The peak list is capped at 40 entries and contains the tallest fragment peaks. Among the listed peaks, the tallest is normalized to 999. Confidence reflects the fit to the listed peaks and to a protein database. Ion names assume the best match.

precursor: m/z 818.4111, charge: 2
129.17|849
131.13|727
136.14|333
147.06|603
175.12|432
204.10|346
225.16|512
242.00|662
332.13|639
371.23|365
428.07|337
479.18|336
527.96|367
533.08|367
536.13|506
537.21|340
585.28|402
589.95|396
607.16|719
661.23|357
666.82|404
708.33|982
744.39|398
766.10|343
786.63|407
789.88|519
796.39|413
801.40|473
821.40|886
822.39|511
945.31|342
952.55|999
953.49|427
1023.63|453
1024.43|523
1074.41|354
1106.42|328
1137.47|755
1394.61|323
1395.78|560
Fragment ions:
ion	m/z
y(1)	147.06
y(2)	204.10
b(2)-17	225.16
b(2)	242.00
y(3)	332.13
b(3)	371.23
y(4)	479.18
y(5)	536.13
y(6)	607.16
y(7)	708.33
y(8)	821.40
y(8) 13C	822.39
y(9)	952.55
y(9) 13C	953.49
y(10)	1023.63
y(11)	1137.47
y(13)	1394.61
Match: LQEQNAMLTAGFQGK
Confidence: confident
Competing matches: none in contention
Molecular formula: C70H114N20O23S; Bonds covered: 13 of 14; Precursor neutral mass: 1634.808 Da; Residues whose order the peaks leave open: L1-Q2

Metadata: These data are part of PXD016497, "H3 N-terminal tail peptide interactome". The sample analysed here came from Xenopus laevis. Sample details: material: egg extract; extract: biotinylated H3.3 N-terminal tail peptide pull-down, streptavidin beads. The enzyme used for digestion was trypsin. How were the spectra acquired? On Orbitrap Fusion, using HCD. Fragments were measured at unit resolution, so match them within 0.5 m/z.